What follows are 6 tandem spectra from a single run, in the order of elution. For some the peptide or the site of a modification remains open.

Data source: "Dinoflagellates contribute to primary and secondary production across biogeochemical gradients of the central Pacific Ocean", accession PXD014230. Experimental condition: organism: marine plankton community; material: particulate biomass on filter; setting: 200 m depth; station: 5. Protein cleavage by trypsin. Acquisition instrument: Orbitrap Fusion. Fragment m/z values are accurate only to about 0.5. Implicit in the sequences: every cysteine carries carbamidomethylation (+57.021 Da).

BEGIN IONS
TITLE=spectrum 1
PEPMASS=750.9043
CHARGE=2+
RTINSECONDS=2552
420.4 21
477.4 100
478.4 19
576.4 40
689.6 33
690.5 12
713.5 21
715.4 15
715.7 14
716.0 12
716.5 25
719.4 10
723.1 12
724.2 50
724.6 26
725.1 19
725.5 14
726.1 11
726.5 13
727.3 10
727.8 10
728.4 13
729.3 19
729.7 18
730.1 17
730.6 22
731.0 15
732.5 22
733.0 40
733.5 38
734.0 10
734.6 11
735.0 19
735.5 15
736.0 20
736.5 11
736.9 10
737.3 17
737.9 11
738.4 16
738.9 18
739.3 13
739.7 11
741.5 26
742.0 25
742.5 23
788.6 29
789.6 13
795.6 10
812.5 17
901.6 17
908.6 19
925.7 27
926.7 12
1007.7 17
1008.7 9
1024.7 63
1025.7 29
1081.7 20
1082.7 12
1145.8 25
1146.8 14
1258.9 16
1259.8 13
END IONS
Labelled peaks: no assignments
Rank 1: no confident match
Measured neutral mass: 1499.794 Da

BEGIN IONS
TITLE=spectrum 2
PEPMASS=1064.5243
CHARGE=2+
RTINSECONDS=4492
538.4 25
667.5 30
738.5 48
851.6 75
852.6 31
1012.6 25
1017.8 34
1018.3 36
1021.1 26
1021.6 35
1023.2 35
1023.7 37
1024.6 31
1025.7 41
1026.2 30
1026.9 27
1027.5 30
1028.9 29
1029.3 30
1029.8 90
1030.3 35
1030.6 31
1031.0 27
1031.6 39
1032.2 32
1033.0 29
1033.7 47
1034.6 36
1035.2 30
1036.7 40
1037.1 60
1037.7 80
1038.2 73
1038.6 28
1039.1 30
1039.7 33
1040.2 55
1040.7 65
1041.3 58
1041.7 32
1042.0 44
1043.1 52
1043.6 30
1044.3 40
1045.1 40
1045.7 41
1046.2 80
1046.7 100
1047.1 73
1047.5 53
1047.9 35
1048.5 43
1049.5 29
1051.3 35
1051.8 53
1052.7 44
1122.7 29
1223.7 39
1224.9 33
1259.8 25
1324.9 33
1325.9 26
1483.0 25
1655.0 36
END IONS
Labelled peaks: 538.4 y4+, 667.5 y5+, 738.5 y6+, 851.6 y7+, 1051.8 y9+, 1122.7 y10+, 1223.7 y11+, 1324.9 y12+, 1483.0 y14+, 1655.0 y16+, 1259.8 b14-H2O+, 852.6 y7+ isotope, 1052.7 y9+ isotope, 1224.9 y11+ isotope, 1325.9 y12+ isotope
Rank 1: [Dimethyl]-TSDAAGDGTTTATVLAESIYR
Assignment confidence: 40%
Competing matches: none
Measured neutral mass: 2127.034 Da

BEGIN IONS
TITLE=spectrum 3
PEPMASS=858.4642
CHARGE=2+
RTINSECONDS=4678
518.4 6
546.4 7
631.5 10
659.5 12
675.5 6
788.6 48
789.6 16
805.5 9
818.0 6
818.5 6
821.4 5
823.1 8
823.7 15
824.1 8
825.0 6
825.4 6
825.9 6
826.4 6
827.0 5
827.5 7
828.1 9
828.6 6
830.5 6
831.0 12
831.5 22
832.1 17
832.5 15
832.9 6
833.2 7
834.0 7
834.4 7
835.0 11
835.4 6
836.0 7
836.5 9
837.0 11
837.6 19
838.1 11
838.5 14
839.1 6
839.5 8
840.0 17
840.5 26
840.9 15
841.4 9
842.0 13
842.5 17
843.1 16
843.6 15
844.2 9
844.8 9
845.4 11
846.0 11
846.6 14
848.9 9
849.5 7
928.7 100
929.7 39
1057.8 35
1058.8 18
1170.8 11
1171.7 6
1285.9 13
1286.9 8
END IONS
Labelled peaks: 518.4 y4+, 631.5 y5+, 831.5 y7+, 928.7 y8+, 1057.8 y9+, 1170.8 y10+, 1285.9 y11+, 823.1 y14++, 546.4 b5+, 659.5 b6+, 788.6 b7+, 789.6 b7+ isotope, 929.7 y8+ isotope, 1058.8 y9+ isotope, 1171.7 y10+ isotope, 1286.9 y11+ isotope
Rank 1: AVFLDLEPTVIDEVR
Assignment confidence: 60%
Competing matches: AIFVDLEPTVIDEVR - 25%; AVFLDLEPTVVDEIR - 5%
The evidence is split between these peptides.
Measured neutral mass: 1714.914 Da

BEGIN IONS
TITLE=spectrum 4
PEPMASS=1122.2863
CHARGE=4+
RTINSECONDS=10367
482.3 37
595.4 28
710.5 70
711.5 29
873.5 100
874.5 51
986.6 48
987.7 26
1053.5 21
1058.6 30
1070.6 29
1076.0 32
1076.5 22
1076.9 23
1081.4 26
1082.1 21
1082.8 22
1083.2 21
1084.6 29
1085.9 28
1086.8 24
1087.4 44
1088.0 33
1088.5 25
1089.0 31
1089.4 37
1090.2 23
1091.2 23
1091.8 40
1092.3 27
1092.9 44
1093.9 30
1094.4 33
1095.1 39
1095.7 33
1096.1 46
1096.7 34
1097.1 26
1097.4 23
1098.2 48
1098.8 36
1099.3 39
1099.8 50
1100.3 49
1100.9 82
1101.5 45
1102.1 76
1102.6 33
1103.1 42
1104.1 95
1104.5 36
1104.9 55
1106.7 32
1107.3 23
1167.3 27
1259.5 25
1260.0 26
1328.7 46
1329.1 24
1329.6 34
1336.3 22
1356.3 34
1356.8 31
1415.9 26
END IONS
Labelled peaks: 482.3 y3+, 595.4 y4+, 710.5 y5+, 873.5 y6+, 986.6 y7+, 1415.9 y11+, 1070.6 y27+++, 1091.8 b20++, 1356.3 b25++, 1082.8 b20-H2O++, 1076.5 a10+, 1104.5 b10+ or y28+++, 711.5 y5+ isotope, 874.5 y6+ isotope, 987.7 y7+ isotope
Rank 1: VSDTVVEPYNATLSVHQLVEN[Deamidated]ADEVM[Oxidation]VIDNEALYDICFR selected as M+1
Assignment confidence: 30%
Competing matches: VSDTVVEPYNATLSVHQLVENADEVM[Oxidation]VIDNEALYDICFR selected as M+2 - 20%; VSDTVVEPYN[Deamidated]ATLSVHQLVENADEVM[Oxidation]VIDNEALYDICFR selected as M+1 - 15%; VSDTVVEPYNATLSVHQLVENADEVM[Oxidation]VIDN[Deamidated]EALYDICFR selected as M+1 - 10%
The 1 Da shift has two readings: isotope or deamidation.
Measured neutral mass: 4485.116 Da (M+1 peak)

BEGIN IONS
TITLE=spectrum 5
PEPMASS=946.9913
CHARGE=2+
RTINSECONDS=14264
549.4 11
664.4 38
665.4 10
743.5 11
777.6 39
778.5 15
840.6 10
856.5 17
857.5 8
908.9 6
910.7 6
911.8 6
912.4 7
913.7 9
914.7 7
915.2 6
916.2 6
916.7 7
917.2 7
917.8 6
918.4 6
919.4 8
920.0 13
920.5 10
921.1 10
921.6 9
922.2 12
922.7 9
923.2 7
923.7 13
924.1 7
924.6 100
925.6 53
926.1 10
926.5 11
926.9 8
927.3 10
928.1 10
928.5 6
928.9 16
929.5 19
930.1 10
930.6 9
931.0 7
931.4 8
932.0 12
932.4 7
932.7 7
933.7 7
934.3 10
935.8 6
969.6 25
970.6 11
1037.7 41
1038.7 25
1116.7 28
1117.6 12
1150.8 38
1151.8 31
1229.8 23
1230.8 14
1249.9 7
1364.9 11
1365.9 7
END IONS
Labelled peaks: 549.4 y4+, 664.4 y5+, 777.6 y6+, 924.6 y7+, 1037.7 y8+, 1150.8 y9+, 1249.9 y10+, 1364.9 y11+, 743.5 b7+, 856.5 b8+, 969.6 b9+, 1116.7 b10+, 1229.8 b11+, 665.4 y5+ isotope, 778.5 y6+ isotope, 857.5 b8+ isotope, 925.6 y7+ isotope, 970.6 b9+ isotope, 1038.7 y8+ isotope, 1117.6 b10+ isotope, 1151.8 y9+ isotope, 1230.8 b11+ isotope, 1365.9 y11+ isotope
Rank 1: [Dimethyl]-DAEGQDVLLFIDNIFR
Assignment confidence: 90%
Competing matches: none
Calculated monoisotopic mass: 1891.9680 Da
Measured neutral mass: 1891.968 Da

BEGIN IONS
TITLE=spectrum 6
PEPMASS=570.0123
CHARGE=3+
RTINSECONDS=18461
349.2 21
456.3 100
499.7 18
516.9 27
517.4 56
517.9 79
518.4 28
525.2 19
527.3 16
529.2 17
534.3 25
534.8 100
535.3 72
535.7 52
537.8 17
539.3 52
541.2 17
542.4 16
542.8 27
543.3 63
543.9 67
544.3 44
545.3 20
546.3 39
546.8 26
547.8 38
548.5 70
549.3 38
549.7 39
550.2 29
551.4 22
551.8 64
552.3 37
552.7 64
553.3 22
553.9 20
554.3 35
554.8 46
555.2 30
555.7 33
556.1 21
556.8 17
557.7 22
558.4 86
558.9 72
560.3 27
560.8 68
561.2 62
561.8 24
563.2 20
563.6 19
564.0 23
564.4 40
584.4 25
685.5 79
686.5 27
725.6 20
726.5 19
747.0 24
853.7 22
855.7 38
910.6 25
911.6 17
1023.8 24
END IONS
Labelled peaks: 456.3 y4+, 584.4 y5+, 685.5 y6+, 855.7 y8+, 549.3 y10++, 725.6 b6+, 853.7 b7+, 910.6 b8+, 1023.8 b9+, 563.2 b10++, 564.4 p-H2O+++, 686.5 y6+ isotope, 911.6 b8+ isotope
Rank 1: VLRD[Methyl]NIQGITKPAIR
Assignment confidence: 55%
Competing matches: VLR[Methyl]DNIQGITKPAIR - 30%
Same sequence; the site is what is uncertain.
Measured neutral mass: 1707.015 Da